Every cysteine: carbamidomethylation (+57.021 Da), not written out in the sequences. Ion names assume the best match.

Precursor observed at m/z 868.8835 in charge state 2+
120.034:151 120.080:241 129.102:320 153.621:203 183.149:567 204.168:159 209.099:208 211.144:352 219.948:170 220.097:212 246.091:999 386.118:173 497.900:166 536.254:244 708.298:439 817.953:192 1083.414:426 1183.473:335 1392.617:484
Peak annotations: 536.254 y4, 708.298 y6, 1083.414 y9, 1392.617 y12, 246.091 b2, 183.149 internal PL-CO, 211.144 internal PL
Interpretation: MNVPLVEMDGDEMTR
Conf.: very likely, 90%
Mods: none | Theoretical neutral mass: 1735.7579 Da | Share of listed intensity explained: 58% | Bonds covered: 5 of 14 | Neutral mass: 1735.752 Da

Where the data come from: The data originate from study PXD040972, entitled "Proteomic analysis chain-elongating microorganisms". A chain-elongating enrichment culture dominated by Clostridium kluyveri was grown in batch bioreactors with ethanol as the only substrate (or with added acetate or butyrate) to test whether the catabolic stoichiometry shifts, for example to direct ethanol-to-hexanoate conversion. Whole-cell shotgun proteomics compared biomass from the inoculum with samples taken at the start of later metabolic phases of the ethanol-only batch, each injected in technical replicate. The sample: organism: Clostridium kluyveri-dominated enrichment culture; material: cell pellet; medium: mineral medium. Proteolytic enzyme: trypsin. Instrument and fragmentation method: Q Exactive, HCD.